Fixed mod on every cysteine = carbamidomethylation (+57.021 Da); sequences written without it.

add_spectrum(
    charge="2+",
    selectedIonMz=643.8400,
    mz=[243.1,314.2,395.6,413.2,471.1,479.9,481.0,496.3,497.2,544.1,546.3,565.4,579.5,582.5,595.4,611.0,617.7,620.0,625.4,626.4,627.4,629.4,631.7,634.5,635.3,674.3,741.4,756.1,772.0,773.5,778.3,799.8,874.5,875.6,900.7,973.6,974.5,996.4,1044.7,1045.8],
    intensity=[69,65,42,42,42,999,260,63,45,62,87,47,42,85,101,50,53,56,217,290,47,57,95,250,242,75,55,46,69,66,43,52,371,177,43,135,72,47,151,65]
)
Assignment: NGAAVTVQNLDGK
Probability correct: 0.99
Mods: none
Elemental formula: C53H91N17O20
Precursor mass error: +2.2 ppm
Matched intensity: 33%
Backbone bonds with an ion: 6 of 12
Order not shown by the fragments: N1-A3, N9-K13
Marked peaks:
* 243.1 = b_3+
* 314.2 = b_4+
* 413.2 = b_5+
* 496.3 = b_6-H2O+
* 546.3 = y_5+
* 595.4 = b_7-H2O+
* 674.3 = y_6+
* 741.4 = b_8+
* 773.5 = y_7+
* 874.5 = y_8+
* 875.6 = y_8+ M+1
* 973.6 = y_9+
* 974.5 = y_9+ M+1
* 1044.7 = y_10+
* 1045.8 = y_10+ M+1

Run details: Sample origin: Ceratopteris richardii. The sample: run type: fraction series; material: frond extract; extract: native extract, size exclusion chromatography. The digesting enzyme was trypsin. Mass spectrometer used: Orbitrap Fusion. MS2 resolution: low (0.5 m/z tolerance).